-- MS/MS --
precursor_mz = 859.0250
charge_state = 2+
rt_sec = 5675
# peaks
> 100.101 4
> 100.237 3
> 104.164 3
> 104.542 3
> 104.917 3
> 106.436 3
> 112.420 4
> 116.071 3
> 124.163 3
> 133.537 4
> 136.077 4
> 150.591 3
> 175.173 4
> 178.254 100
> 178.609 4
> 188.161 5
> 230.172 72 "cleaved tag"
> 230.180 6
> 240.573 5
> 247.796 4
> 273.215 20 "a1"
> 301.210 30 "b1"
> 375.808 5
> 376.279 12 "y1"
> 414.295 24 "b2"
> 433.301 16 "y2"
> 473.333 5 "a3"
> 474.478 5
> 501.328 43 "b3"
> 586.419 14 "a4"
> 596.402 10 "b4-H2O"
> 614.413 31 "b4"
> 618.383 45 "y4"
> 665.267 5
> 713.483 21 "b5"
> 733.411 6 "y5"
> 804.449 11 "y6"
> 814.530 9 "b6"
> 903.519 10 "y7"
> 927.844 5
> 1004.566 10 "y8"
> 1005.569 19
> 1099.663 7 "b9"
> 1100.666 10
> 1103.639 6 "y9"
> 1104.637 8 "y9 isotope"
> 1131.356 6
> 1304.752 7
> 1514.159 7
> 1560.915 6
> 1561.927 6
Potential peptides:
1. (tmt)-ALSLVTVADGQGK(tmt): 99%
Mods: a TMT 6/10/11-plex tag on the N-terminus and a TMT 6/10/11-plex tag on K13
Chemical formula: C70[13C]8H135N17[15N]2O23
Theoretical neutral mass: 1716.0187 Da
Backbone bonds with an ion: 11 of 12
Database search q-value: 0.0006
Protein: Uncharacterized protein (Dhaf_2896, B8FYJ6)
Precursor neutral mass: 1716.035 Da

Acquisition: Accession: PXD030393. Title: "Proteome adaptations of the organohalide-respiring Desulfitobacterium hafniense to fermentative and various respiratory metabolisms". Sample species: Desulfitobacterium hafniense DCB-2. The sample: strain: DCB-2; material: cells; extract: OFF-Gel peptide fraction; fraction: 06. Protease for the digest: trypsin. Acquired on Orbitrap Fusion Lumos with HCD.